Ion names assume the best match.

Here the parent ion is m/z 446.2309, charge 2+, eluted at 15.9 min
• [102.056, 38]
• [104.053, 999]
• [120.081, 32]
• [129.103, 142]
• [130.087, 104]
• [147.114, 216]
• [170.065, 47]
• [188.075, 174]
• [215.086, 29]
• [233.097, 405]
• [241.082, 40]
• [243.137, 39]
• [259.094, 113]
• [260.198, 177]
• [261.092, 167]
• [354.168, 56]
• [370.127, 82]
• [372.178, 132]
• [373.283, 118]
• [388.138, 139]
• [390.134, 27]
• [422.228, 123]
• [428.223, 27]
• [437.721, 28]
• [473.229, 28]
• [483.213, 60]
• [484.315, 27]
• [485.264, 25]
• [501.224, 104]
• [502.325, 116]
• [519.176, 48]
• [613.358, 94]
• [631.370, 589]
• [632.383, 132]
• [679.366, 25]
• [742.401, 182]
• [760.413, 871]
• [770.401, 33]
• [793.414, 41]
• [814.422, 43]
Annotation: 147.114 y1+ +K | 260.198 y2+ +L | 373.283 y3+ +L | 502.325 y4+ +E | 631.370 y5+ +E | 760.413 y6+ +E | 261.092 b2+ +ME | 390.134 b3+ +E | 519.176 b4+ +E | 129.103 y1-H2O+ | 130.087 y1-NH3+ | 484.315 y4-H2O+ | 613.358 y5-H2O+ | 742.401 y6-H2O+ | 233.097 a2+ | 437.721 precursor-NH3++ | 241.082 int EE-H2O | 243.137 int EL | 259.094 int EE | 354.168 int EEL-H2O | 370.127 int EEE-H2O | 372.178 int EEL | 388.138 int EEE | 485.264 int EELL | 501.224 int EEEL | 102.056 E immonium | 104.053 M immonium
Rank 1: MEEELLK
Confidence: 99%
Modified residues: none
Elemental formula: C38H66N8O14S
Calculated monoisotopic mass: 890.4419 Da
Protein's organism: Acididesulfobacillus acetoxydans
Measured neutral mass: 890.447 Da
Termini: one end was not made by the enzyme
Order taken from the database: none

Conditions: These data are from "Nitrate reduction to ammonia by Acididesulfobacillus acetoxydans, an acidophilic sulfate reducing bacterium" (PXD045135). Sample species: Acididesulfobacillus acetoxydans. The sample: strain: DSM 29876; material: cells; medium: anoxic basal medium with glycerol and yeast extract; time: mid-exponential phase; treatment: nitrate as electron acceptor (20 mM nitrate). The proteins underwent trypsin digestion. MS instrument: Orbitrap Exploris 480 | fragmentation: HCD.